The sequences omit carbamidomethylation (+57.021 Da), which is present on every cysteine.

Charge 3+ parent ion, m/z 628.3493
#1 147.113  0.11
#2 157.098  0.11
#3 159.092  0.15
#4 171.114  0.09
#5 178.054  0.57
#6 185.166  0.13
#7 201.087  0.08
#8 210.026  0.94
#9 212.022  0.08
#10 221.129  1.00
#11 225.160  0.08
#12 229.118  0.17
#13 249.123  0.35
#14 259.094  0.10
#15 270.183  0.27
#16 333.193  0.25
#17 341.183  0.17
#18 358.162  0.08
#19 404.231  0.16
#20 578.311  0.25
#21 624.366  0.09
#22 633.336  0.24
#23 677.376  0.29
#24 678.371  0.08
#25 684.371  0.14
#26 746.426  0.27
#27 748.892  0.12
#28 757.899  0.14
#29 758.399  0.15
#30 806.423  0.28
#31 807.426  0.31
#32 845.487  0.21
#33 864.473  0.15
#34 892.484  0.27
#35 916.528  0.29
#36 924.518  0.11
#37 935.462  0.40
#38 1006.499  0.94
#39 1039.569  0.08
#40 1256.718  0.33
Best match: VGIVEEPDKAVLTQAWK (confidence 99%)
Mods: none | Chemical formula: C86H139N21O26 | Calculated mass: 1882.0200 Da | Matched intensity: 38% | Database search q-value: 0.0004 | Observed mass: 1882.026 Da
Fragment assignments: y11 at 1256.718, y14++ at 807.426, y8 at 916.528, y16++ at 892.484, y6 at 746.426, b3 at 270.183, y2 at 333.193, y5 at 633.336, y7 at 845.487, int(PDK) at 341.183, y3 at 404.231, y13++ 13C at 758.399, imm. W at 159.092, y13++ at 757.899, y12-H2O++ at 684.371, y13-H2O++ at 748.892, b2 at 157.098, y1 at 147.113, int(VEE) at 358.162

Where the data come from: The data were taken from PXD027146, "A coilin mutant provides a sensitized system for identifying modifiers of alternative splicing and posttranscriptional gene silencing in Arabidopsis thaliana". Sample species: Arabidopsis thaliana. Conditions of this sample: strain: Col-0; material: seedlings; time: 2 weeks old. Digested with trypsin. Fragmentation: HCD; instrument: Q Exactive.